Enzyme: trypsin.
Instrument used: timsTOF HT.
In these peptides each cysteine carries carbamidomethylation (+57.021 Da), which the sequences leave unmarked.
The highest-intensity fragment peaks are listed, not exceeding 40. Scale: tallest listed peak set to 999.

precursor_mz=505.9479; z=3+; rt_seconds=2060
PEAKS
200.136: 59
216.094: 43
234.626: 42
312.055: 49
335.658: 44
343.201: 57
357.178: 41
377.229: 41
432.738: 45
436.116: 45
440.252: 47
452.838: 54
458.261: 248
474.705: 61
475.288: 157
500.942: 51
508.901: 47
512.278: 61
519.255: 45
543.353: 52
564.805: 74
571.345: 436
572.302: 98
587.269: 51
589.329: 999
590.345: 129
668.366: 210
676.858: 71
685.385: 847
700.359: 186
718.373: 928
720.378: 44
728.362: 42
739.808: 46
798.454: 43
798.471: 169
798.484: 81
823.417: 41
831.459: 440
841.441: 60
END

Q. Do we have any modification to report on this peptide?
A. None.

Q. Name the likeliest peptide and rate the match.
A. KIESLNLENSQLK
How sure: 0.99

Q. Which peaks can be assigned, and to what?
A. {"b6++": 343.20, "internal NLE": 357.18, "b4-H2O": 440.25, "b4": 458.26, "y4": 475.29, "b9-H2O++": 512.28, "a5": 543.35, "b10++": 564.81, "b5": 571.35, "y5-NH3": 572.30, "y5": 589.33, "b6-NH3": 668.37, "b12-NH3++": 676.86, "b6": 685.39, "y6-H2O": 700.36, "y6": 718.37, "b7": 798.47, "y7": 831.46}

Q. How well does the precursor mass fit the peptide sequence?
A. Theoretical m/z 505.9508; mass error -5.6 ppm.

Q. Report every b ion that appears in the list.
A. b4, b5, b6, b7 and b10.

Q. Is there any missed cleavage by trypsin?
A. The enzyme failed to cut after K1, giving a count of 1.

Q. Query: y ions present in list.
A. y4, y5, y6 and y7.